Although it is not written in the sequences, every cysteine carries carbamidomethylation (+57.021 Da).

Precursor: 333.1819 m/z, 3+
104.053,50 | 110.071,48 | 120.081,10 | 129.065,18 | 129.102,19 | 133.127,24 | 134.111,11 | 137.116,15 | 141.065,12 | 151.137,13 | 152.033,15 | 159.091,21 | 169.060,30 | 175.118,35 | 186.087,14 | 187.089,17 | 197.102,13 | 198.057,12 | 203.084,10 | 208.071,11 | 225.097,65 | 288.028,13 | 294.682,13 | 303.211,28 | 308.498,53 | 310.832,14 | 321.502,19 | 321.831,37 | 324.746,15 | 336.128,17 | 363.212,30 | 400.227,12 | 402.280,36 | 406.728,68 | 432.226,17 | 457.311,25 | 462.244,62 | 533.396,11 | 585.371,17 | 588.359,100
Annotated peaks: 175.118 [y1 +R], 303.211 [y2 +K], 402.280 [y3 +V], 588.359 [y4 +W], 294.682 [y4²⁺], 363.212 [y5²⁺ +H], 406.728 [y6²⁺ +S], 186.087 [b2 +GQ], 462.244 [y7-NH3²⁺], 169.060 [b2-NH3], 197.102 [int. SH-CO], 225.097 [int. SH], 110.071 [imm H], 159.091 [imm W]
Rank 1: GQSHWVKR
Estimated confidence: 99%
PTMs: none | Chemical formula: C44H68N16O11 | Error: -1.5 ppm | Backbone bonds with an ion: 6 of 7 | Organism: Homo sapiens | Neutral mass: 996.524 Da | Stretches of unproven order: G1-Q2

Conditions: This sample is of Homo sapiens origin. Enzyme: trypsin. Fragmentation technique: HCD.